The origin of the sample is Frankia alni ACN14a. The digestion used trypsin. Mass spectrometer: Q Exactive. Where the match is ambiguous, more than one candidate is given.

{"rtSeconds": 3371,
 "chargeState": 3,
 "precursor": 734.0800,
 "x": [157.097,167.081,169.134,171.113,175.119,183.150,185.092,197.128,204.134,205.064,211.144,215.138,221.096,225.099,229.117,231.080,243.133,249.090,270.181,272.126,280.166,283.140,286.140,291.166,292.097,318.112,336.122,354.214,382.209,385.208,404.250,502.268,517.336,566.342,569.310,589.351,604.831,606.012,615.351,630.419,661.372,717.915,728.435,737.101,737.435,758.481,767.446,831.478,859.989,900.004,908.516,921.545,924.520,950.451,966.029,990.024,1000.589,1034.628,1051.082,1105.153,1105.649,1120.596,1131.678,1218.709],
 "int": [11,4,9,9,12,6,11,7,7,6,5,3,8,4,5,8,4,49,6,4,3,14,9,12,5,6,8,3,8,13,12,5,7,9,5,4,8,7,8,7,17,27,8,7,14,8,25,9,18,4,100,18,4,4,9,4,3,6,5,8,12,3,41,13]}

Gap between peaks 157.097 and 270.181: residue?
A gap of 113.084 fits leucine or isoleucine (L/I), residue mass 113.084.

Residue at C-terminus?
It is arginine (R).

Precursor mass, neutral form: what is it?
Evaluating 3 × (m/z − 1.00728) gives 2199.218 Da.

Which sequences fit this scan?
#1 VGLDPGQVILAGSFTRPVFAR - 0.99

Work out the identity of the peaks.
y1 175.12
y5 589.35
y10²⁺ 569.31
y11²⁺ 604.83
y12²⁺ 661.37
y13²⁺ 717.92
y14²⁺ 767.45
y15²⁺ 831.48
y16²⁺ 859.99
y17²⁺ 908.52
y18²⁺ 966.03
y20²⁺ 1051.08
b2 157.10
b3 270.18
b4 385.21
y10-NH3 1120.60
y17-NH3²⁺ 900.00
int PGQ 283.14
int GLD 286.14
int PGQV 382.21